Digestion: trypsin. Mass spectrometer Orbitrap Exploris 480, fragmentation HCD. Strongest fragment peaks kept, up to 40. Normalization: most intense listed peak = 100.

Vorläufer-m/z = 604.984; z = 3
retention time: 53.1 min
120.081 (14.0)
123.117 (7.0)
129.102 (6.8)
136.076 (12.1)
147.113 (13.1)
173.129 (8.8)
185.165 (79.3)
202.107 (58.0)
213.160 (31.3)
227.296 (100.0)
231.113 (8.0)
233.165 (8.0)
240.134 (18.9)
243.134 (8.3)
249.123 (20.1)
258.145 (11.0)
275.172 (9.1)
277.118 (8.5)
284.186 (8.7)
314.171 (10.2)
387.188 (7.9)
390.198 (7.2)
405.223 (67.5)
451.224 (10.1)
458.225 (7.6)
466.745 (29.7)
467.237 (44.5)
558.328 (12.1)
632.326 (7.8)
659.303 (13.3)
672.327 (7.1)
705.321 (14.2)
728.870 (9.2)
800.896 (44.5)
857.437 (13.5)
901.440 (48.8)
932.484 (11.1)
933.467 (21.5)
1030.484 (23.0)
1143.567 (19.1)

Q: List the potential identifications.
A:
1. VLGSLEALEPVHYEEK (99%)

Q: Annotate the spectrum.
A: 147.11 is y1, 705.32 is y5, 901.44 is y7, 451.22 is y7++, 1030.48 is y8, 1143.57 is y9, 672.33 is y11++, 728.87 is y12++, 800.90 is y14++, 857.44 is y15++, 213.16 is b2, 129.10 is y1-H2O, 258.15 is y2-H2O, 387.19 is y3-H2O, 185.17 is a2, 314.17 is internal-LEA, 136.08 is imm(Y)

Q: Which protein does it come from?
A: Amine oxidase [flavin-containing] B (MAOB, P27338), residues 371 to 386.

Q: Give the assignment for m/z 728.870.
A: Peak m/z 728.870 -> y12++: the last 12 residues (LEALEPVHYEEK), charge 2+.